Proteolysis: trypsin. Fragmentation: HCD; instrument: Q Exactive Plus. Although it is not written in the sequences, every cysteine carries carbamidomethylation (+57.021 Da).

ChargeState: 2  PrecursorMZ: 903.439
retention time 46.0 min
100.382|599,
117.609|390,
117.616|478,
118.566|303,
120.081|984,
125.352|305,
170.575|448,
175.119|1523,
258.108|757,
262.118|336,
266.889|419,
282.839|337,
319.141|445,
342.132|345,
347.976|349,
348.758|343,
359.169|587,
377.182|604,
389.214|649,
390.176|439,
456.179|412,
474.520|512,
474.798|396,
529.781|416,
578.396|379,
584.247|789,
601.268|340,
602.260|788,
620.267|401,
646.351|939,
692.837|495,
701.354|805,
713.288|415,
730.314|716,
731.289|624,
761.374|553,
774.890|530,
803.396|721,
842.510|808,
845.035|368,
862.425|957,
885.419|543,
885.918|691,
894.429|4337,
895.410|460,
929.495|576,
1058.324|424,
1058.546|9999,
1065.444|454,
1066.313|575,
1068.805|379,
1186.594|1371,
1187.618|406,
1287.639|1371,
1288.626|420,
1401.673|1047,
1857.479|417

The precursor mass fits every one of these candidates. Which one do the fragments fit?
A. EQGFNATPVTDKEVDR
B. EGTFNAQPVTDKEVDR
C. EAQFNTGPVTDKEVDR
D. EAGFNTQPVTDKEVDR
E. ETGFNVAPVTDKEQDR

EAGFNTQPVTDKEVDR, candidate D. Tally of matched b and y ions: 10 for A, 10 for B, 9 for C, 16 for D and 1 for E.

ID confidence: secure, 99%
Assigned peaks: 120.081 imm F; 175.119 y_1; 258.108 b_3; 262.118 internal FN; 319.141 internal GFN; 389.214 y_3; 390.176 internal AGFN; 529.781 y_9++; 602.260 b_6-H2O; 620.267 b_6; 646.351 y_5; 692.837 y_12-NH3++; 701.354 y_12++; 730.314 b_7-H2O; 731.289 b_7-NH3; 761.374 y_6; 774.890 y_13++; 803.396 y_14++; 862.425 y_7; 894.429 precursor-H2O++; 1058.546 y_9; 1186.594 y_10; 1287.639 y_11; 1288.626 b_12; 1401.673 y_12